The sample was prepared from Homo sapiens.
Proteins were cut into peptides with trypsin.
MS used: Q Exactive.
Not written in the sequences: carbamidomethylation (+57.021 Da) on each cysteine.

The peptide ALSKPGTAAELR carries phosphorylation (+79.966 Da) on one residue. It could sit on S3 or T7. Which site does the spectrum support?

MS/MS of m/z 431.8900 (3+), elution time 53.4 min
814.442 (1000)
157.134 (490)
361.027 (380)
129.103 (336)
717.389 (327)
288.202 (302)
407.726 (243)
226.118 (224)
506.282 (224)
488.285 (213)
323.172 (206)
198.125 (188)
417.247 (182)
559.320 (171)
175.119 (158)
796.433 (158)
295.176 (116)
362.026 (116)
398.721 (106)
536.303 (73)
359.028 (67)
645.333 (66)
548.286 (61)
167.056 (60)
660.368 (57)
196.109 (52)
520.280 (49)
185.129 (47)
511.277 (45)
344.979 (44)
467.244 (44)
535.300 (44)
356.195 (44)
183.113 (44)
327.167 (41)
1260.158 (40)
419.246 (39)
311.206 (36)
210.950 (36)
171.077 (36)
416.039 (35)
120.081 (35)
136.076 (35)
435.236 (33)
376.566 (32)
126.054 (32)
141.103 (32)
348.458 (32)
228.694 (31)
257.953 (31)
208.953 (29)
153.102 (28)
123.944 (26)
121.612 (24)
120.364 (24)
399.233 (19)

Modified at S3: ALS[Phospho]KPGTAAELR. Judged by y8²⁺ at 407.726, y7 at 717.389 and y8 at 814.442, the fit is to S3 and not to T7.

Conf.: almost certain
Ions assigned: 157.134 -> a2; 175.119 -> y1; 185.129 -> b2; 288.202 -> y2; 327.167 -> internal PGTA; 398.721 -> y8-H2O²⁺; 399.233 -> p-H3PO4³⁺; 407.726 -> y8²⁺; 417.247 -> y3; 488.285 -> y4; 506.282 -> y10-H3PO4²⁺; 559.320 -> y5; 660.368 -> y6; 717.389 -> y7; 796.433 -> y8-H2O; 814.442 -> y8